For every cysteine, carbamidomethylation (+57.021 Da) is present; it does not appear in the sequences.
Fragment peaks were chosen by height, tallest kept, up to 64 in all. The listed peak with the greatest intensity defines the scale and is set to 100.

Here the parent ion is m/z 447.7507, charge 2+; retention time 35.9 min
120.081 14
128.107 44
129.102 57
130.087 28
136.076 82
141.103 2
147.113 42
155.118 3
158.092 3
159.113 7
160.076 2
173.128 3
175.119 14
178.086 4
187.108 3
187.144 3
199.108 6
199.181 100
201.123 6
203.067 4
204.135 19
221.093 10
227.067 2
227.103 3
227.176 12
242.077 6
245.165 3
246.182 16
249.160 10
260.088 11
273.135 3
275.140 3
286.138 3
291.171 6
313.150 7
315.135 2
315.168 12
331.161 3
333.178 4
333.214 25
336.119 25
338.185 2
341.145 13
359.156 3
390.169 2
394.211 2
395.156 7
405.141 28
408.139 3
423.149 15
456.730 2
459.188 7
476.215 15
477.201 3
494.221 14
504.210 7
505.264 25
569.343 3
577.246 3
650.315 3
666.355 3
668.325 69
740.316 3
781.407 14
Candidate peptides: {"IIYGDSVK": 0.99}
Precursor error: +1.1 ppm | Explained intensity: 65% | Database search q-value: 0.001 | From protein: Uncharacterized protein (TDE_0457, Q73QI6) | Position in protein: 51-58 | Taxon: Treponema denticola
Fragment ions:
120.081 14 unknown
128.107 44 unknown
129.102 57 y1-H2O
130.087 28 y1-NH3
136.076 82 Y immonium
141.103 2 unknown
147.113 42 y1
155.118 3 unknown
158.092 3 unknown
159.113 7 internal SV-CO
160.076 2 unknown
173.128 3 unknown
175.119 14 unknown
178.086 4 unknown
187.108 3 internal SV
187.144 3 unknown
199.108 6 unknown
199.181 100 a2
201.123 6 unknown
203.067 4 internal DS
204.135 19 unknown
221.093 10 internal YG
227.067 2 unknown
227.103 3 unknown
227.176 12 b2
242.077 6 internal GDS-H2O
245.165 3 unknown
246.182 16 y2
249.160 10 unknown
260.088 11 internal GDS
273.135 3 unknown
275.140 3 unknown
286.138 3 unknown
291.171 6 unknown
313.150 7 unknown
315.135 2 unknown
315.168 12 unknown
331.161 3 unknown
333.178 4 unknown
333.214 25 y3
336.119 25 internal YGD
338.185 2 unknown
341.145 13 unknown
359.156 3 internal GDSV
390.169 2 unknown
394.211 2 unknown
395.156 7 unknown
405.141 28 unknown
408.139 3 unknown
423.149 15 internal YGDS
456.730 2 unknown
459.188 7 unknown
476.215 15 unknown
477.201 3 unknown
494.221 14 unknown
504.210 7 unknown
505.264 25 y5
569.343 3 unknown
577.246 3 unknown
650.315 3 y6-H2O
666.355 3 unknown
668.325 69 y6
740.316 3 unknown
781.407 14 y7

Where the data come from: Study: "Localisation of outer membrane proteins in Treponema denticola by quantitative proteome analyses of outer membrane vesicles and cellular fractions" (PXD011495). This one is from Treponema denticola ATCC 35405. Sample details: strain: ATCC 35405. The proteins had been digested by trypsin. Fragment spectra were generated by HCD and measured on Q Exactive.